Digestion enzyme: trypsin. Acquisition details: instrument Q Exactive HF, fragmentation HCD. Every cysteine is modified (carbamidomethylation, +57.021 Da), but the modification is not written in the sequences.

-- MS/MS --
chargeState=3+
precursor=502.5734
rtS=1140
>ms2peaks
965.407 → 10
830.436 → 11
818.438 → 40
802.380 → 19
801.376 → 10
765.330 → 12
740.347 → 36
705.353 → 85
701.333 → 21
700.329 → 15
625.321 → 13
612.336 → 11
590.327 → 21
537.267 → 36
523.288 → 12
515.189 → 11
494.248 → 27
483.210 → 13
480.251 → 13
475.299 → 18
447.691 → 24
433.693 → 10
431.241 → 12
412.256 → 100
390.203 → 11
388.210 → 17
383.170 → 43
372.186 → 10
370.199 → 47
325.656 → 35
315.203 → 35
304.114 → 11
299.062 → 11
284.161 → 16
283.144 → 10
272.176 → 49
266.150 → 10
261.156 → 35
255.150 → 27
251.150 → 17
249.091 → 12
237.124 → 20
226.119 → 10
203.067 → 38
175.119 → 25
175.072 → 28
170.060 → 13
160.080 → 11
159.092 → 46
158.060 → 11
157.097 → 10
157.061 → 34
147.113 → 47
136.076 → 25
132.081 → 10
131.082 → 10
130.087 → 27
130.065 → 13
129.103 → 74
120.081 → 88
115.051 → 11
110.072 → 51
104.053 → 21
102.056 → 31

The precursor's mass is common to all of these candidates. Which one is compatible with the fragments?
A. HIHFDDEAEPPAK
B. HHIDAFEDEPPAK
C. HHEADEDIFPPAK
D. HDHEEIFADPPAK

Answer: A
Matching the b and y ions to the spectrum gives 12 for A, 6 for B, 3 for C and 3 for D.

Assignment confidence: 99%
Fragment ions: y1 = 147.113, y3 = 315.203, y4 = 412.256, y6 = 612.336, b2 = 251.150, b3 = 388.210, b5++ = 325.656, b6 = 765.330, b6++ = 383.170, b7++ = 447.691, b8 = 965.407, b8++ = 483.210, y1-H2O = 129.103, y1-NH3 = 130.087, y5-H2O = 523.288, b3-H2O = 370.199, PPA internal = 266.150, HFDD internal = 515.189, imm E = 102.056, imm H = 110.072, imm F = 120.081